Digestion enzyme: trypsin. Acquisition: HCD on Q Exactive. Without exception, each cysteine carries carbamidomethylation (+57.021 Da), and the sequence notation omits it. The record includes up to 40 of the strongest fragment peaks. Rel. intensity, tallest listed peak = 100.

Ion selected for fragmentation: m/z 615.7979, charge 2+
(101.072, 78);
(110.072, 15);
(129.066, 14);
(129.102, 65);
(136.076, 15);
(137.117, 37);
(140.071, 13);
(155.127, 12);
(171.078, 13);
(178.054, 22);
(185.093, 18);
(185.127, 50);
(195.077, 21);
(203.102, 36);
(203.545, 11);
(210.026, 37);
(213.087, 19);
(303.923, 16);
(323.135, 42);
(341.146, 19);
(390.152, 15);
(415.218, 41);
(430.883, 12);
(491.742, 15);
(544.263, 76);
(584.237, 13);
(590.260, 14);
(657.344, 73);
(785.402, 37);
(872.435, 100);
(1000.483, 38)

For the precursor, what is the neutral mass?
A neutral mass of 1229.581 Da follows from (m/z − 1.00728) × 2.

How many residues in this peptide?
Peptide length = 10 residues.

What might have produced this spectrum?
ETQSQLETER[Label:13C(6)15N(4)] - near certain, 99%

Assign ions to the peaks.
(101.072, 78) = imm Q;
(110.072, 15) = n/a;
(129.066, 14) = n/a;
(129.102, 65) = n/a;
(136.076, 15) = n/a;
(137.117, 37) = n/a;
(140.071, 13) = n/a;
(155.127, 12) = n/a;
(171.078, 13) = n/a;
(178.054, 22) = n/a;
(185.093, 18) = n/a;
(185.127, 50) = y1;
(195.077, 21) = n/a;
(203.102, 36) = a2;
(203.545, 11) = n/a;
(210.026, 37) = n/a;
(213.087, 19) = b2-H2O;
(303.923, 16) = n/a;
(323.135, 42) = n/a;
(341.146, 19) = b3-H2O;
(390.152, 15) = n/a;
(415.218, 41) = y3;
(430.883, 12) = n/a;
(491.742, 15) = y8-H2O++;
(544.263, 76) = y4;
(584.237, 13) = n/a;
(590.260, 14) = n/a;
(657.344, 73) = y5;
(785.402, 37) = y6;
(872.435, 100) = y7;
(1000.483, 38) = n/a

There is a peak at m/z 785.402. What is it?
That peak, m/z 785.402, is y6: the last 6 residues (QLETER), charge 1+.

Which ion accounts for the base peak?
m/z 872.435 is due to y7, that is, the last 7 residues (SQLETER), charge 1+.